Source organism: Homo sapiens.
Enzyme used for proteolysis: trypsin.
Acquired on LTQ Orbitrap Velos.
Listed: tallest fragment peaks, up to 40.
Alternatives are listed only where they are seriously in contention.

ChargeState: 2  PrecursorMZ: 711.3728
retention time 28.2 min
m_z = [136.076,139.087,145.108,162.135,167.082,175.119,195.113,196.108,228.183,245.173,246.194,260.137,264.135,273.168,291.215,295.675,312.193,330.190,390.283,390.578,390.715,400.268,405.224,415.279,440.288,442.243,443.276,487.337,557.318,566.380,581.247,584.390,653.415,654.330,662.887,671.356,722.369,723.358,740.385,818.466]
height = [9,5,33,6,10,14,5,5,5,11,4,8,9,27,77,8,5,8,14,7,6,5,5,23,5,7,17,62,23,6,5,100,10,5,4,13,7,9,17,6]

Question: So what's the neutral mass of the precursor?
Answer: In daltons, 1420.731, from (m/z − 1.00728) × 2.

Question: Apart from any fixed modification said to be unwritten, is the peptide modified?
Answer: Yes, the peptide has an iTRAQ 4-plex tag on the N-terminus, phosphorylation on S6 and an iTRAQ 4-plex tag on K10.

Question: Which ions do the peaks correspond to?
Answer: y1 291.215 | y2 390.283 | y3 487.337 | y4 584.390 | b1 273.168 | b2 330.190 | b3 443.276 | b4 557.318 | b5 671.356 | y4-H2O 566.380 | y5-H3PO4 653.415 | b5-NH3 654.330 | b6-H3PO4 740.385 | a1 245.173 | a3 415.279 | internal PP 195.113 | cleaved tag 145.108

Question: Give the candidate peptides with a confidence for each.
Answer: (itraq4)-QGLNNS(ph)PPVK(itraq4)
Estimated probability: 0.99
Also possible: nothing close